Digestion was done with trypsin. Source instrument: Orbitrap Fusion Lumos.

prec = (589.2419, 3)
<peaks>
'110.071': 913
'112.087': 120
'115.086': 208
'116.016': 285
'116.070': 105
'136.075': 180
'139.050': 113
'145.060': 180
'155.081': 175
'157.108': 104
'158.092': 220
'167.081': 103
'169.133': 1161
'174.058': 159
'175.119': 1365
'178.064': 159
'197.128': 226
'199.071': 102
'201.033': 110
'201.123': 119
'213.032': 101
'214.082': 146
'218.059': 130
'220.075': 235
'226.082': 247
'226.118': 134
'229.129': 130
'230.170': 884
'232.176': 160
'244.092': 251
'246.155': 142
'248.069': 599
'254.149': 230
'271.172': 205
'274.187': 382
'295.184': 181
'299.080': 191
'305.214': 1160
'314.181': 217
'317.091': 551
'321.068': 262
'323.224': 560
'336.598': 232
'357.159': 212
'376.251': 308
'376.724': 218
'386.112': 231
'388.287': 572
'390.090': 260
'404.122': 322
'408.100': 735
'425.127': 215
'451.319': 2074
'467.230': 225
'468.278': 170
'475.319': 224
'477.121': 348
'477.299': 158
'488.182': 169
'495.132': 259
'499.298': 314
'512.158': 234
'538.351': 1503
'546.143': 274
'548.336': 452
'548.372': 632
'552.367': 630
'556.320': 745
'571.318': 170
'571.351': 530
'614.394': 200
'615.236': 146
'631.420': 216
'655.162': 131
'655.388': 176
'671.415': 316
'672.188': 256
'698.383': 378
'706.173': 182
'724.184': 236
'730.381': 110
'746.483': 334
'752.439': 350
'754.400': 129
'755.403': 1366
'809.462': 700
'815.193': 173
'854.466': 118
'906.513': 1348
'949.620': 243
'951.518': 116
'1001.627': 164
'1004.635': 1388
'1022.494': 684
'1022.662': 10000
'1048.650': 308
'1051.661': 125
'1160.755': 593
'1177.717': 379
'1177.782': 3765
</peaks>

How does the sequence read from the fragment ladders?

The precursor at m/z 589.2419 with charge 3+ has a neutral mass of 1764.704 Da.

y ions in order from the C-terminus, measured from water plus a proton (19.018):
y1 451.319: +432.301 = K(+304.21)
y2 538.351: +87.032 = S
y3 698.383: +160.032 = C(+57.02)
y4 755.403: +57.020 = G
y5 854.466: +99.063 = V
y6 951.518: +97.052 = P
Last y -> MH+ (whole peptide): 814.19 = a stretch that the mass alone does not identify

Reading the b ions from the N-terminus, with a proton (1.007) as the start:
b2 248.069: +247.062 = a gap that fits C(+57.02) + S (order open)
b3 408.100: +160.031 = C(+57.02)
b4 495.132: +87.032 = S
b5 655.162: +160.030 = C(+57.02)
b6 815.193: +160.031 = C(+57.02)

What the steps support is (247.062 Da)C(+57.02)SC(+57.02)C(+57.02)PVGC(+57.02)SK(+304.21); they leave the rest open.

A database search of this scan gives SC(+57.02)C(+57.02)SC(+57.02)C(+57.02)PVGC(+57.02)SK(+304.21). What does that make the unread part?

SC(+57.02) weighs 247.063, for the gap of 247.062.
Total: 1764.705 Da calculated, 1764.704 Da from the precursor.

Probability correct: 0.99
Explained peaks: 220.075 a2, 248.069 b2, 305.214 cleaved tag, 390.090 b3-H2O, 408.100 b3, 451.319 y1, 477.121 b4-H2O, 495.132 b4, 538.351 y2, 655.162 b5, 698.383 y3, 755.403 y4, 815.193 b6, 854.466 y5, 951.518 y6